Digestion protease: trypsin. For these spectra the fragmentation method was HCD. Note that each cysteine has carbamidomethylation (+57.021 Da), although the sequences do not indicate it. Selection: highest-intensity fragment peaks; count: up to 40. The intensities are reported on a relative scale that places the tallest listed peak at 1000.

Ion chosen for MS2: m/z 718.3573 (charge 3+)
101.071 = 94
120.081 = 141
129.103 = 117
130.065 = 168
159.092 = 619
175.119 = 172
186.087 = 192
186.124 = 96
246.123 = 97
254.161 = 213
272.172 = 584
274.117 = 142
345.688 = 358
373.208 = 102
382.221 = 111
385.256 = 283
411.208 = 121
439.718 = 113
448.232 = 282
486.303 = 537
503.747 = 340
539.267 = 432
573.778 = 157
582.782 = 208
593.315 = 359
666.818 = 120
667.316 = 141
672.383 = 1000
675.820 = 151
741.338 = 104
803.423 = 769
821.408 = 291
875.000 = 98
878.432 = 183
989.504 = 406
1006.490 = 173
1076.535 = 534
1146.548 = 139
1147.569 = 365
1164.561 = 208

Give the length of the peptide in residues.
It contains 19 residues.

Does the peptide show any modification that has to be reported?
No modification to report.

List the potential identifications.
RPQGPGPMGQASWMWTLPR (prob. 99%)

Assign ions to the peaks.
y1 = 175.119; y2 = 272.172; y3 = 385.256; y4 = 486.303; y5 = 672.383; y6 = 803.423; y7 = 989.504; y8 = 1076.535; y9 = 1147.569; b2 = 254.161; b3 = 382.221; b6 = 593.315; b7²⁺ = 345.688; b8 = 821.408; b8²⁺ = 411.208; b9 = 878.432; b9²⁺ = 439.718; b10 = 1006.490; b10²⁺ = 503.747; b11²⁺ = 539.267; b12 = 1164.561; b12²⁺ = 582.782; b13²⁺ = 675.820; b14²⁺ = 741.338; b12-H2O = 1146.548; b12-H2O²⁺ = 573.778; int QG = 186.087; int SW-CO = 246.123; int SW = 274.117; imm Q = 101.071; imm W = 159.092

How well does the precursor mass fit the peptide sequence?
Theoretical m/z 718.3559; mass error +1.9 ppm.

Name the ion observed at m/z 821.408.
m/z 821.408 corresponds to b8, i.e. the first 8 residues (RPQGPGPM), charge 1+.